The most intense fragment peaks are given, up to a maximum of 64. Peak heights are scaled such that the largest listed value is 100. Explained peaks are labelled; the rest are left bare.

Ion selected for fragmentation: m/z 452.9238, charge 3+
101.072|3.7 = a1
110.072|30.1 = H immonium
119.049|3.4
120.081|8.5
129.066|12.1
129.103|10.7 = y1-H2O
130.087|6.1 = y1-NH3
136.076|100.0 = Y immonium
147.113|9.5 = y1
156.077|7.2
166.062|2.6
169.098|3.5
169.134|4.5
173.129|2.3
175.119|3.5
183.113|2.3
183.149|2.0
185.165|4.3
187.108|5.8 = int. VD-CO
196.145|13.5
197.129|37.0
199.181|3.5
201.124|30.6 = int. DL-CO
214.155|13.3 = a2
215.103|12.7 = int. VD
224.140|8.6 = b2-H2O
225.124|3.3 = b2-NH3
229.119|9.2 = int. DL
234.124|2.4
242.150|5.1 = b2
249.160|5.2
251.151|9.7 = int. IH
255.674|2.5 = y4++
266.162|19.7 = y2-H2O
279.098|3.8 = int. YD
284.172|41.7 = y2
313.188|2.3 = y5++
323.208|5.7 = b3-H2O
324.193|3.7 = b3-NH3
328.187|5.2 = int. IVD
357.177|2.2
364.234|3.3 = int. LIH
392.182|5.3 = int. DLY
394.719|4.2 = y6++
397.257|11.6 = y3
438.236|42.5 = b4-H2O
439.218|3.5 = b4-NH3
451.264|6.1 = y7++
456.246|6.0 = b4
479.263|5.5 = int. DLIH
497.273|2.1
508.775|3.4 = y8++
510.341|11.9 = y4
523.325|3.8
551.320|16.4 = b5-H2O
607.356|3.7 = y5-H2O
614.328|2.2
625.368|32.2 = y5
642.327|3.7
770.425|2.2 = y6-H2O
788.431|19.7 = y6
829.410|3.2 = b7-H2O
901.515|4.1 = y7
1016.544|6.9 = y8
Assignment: QIVDLYDLIHK
Conf.: almost certain
Modifications: none
Molecular formula: C63H101N15O18
Calculated monoisotopic mass: 1355.7449 Da
Share of listed intensity explained: 80%
Backbone bonds with an ion: 9 of 10
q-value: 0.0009
Order taken from the database: Q1-I2

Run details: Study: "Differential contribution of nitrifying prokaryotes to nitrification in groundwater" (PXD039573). Peptides were generated by digestion with trypsin. Data were collected with HCD fragmentation on Q Exactive HF.